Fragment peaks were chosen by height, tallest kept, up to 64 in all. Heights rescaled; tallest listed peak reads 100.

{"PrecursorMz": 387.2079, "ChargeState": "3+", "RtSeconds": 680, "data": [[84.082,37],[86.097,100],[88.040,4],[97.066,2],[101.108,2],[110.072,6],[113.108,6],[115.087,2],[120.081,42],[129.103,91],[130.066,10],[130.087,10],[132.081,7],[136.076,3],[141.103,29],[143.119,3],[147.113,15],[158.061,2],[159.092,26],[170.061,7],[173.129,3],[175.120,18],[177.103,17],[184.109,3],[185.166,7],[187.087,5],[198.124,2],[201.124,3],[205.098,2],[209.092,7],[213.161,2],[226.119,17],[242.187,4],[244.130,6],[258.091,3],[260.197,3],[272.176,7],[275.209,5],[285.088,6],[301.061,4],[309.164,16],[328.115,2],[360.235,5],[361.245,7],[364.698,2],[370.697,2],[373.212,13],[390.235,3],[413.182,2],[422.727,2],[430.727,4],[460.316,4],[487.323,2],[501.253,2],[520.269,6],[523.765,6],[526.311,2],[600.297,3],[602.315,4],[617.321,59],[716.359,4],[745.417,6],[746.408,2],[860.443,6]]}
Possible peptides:
- LWDKPC[+57.0215]GKR	near certain
Chemical formula: C51H82N16O13S | Error: +4.4 ppm | Matched intensity: 46% | Bonds covered: 7 of 8 | Precursor neutral mass: 1158.602 Da | Termini: one end was not made by the enzyme | Order taken from the database: G7-K8
Ions assigned: imm. K-NH3 at 84.082, imm. L/I at 86.097, imm. D at 88.040, imm. K at 101.108, imm. W at 159.092, y1+ at 175.120, a2+ at 272.176, y5++ at 309.164, y3+ at 360.235, y6-NH3++ at 364.698, y6++ at 373.212, y7++ at 430.727, y4+ at 520.269, y8++ at 523.765, y5-NH3+ at 600.297, y5+ at 617.321, y6+ at 745.417, y7+ at 860.443

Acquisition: Species in the dataset: Candidatus Kuenenia stuttgartensis and Candidatus Brocadia sapporoensis. Conditions of this sample: material: enrichment culture biomass. Proteins were proteolysed with trypsin. Precursors were fragmented using HCD; instrument: Q Exactive.